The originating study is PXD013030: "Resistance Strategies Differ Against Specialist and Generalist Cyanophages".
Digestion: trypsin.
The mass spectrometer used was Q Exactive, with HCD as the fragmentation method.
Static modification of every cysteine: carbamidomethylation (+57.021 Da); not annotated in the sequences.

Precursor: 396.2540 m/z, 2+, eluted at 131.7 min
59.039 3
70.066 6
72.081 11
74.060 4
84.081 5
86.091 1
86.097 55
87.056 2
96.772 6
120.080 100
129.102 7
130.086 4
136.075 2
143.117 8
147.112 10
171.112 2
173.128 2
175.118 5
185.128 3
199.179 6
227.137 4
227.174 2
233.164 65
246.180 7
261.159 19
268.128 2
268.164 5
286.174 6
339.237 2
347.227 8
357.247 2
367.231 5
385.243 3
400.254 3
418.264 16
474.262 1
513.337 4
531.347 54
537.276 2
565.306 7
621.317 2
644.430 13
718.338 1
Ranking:
  FLIATVK | 98%
Mods: none
Molecular formula: C39H66N8O9
Theoretical neutral mass: 790.4953 Da
Share of listed intensity explained: 86%
Observed mass: 790.493 Da
Order not fixed by the main ion series: none
Peak assignments: 72.08 = imm V; 74.06 = imm T; 84.08 = imm K-17; 86.10 = imm L/I; 120.08 = imm F; 129.10 = y1-18; 130.09 = y1-17; 147.11 = y1; 185.13 = internal IA; 199.18 = internal LI-28; 227.17 = internal LI; 233.16 = a2; 246.18 = y2; 261.16 = b2; 268.16 = internal IAT-18; 286.17 = internal IAT; 347.23 = y3; 385.24 = internal IATV; 400.25 = y4-18; 418.26 = y4; 513.34 = y5-18; 531.35 = y5; 644.43 = y6